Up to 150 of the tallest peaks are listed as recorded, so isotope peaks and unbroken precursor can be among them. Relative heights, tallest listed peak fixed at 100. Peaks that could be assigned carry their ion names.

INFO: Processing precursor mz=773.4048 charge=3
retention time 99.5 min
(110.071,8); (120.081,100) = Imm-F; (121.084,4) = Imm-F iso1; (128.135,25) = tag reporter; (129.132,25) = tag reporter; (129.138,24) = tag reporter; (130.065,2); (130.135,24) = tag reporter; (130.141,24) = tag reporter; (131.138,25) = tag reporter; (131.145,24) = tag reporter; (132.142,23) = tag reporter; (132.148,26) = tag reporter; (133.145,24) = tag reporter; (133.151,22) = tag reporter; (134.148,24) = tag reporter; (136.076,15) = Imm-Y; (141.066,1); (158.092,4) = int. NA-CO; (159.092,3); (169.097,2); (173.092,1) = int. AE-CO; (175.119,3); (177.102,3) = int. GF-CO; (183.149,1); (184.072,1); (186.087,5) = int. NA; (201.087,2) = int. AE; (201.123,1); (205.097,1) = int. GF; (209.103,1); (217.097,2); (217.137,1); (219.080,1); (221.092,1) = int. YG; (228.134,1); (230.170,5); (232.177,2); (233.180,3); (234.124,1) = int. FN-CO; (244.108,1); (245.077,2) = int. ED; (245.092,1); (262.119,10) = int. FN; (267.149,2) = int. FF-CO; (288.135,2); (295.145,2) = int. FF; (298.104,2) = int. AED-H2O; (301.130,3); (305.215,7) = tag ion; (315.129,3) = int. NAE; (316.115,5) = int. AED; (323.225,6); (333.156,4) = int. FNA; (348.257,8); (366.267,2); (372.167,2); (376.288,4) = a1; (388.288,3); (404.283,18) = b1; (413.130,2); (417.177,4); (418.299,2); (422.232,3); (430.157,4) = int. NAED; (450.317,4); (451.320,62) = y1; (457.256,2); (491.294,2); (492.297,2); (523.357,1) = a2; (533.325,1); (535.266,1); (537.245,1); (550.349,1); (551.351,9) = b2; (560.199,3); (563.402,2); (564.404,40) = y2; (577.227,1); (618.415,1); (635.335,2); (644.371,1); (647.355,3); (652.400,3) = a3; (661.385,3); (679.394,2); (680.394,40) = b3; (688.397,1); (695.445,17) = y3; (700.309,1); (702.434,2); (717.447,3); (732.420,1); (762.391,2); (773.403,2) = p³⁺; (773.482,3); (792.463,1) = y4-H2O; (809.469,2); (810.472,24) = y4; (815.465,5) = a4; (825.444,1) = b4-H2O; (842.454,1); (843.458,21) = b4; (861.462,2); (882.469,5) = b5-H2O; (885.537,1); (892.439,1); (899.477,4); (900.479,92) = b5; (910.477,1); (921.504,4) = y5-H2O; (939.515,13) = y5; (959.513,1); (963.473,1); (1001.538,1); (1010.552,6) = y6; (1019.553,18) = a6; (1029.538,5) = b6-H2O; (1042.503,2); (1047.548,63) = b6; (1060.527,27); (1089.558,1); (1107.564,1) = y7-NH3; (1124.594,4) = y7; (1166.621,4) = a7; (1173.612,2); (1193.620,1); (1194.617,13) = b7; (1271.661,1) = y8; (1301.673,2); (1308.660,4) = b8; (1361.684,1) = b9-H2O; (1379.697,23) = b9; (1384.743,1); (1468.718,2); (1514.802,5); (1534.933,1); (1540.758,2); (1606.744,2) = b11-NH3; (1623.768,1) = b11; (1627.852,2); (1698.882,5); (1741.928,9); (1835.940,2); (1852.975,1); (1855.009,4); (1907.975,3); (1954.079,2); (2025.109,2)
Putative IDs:
#1 [TMTpro]-VFEYGFFNAEDMLK[TMTpro] [0.99]
Modifications: a TMTpro tag on the N-terminus and a TMTpro tag on K14
Molecular formula: C97[13C]14H162N18[15N]4O29S
Precursor mass error: -1.0 ppm
Explained intensity: 82%
Bonds covered: 13 of 13
Source protein: Peroxisomal acyl-coenzyme A oxidase 3 (Acox3, Q63448)
Position in protein: 85-98
Neutral mass: 2317.193 Da
Order not fixed by the main ion series: none

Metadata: The specimen is from Rattus norvegicus. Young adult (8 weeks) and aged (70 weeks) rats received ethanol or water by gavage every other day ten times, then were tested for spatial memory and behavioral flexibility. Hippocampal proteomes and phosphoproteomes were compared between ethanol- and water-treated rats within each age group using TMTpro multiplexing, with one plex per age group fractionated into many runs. Conditions of this sample: material: hippocampus; time: aged (70 weeks old at start); tmt mix: ethanol gavage and water gavage rats; fraction: 8. For digestion, trypsin was used. Data were collected on Q Exactive HF.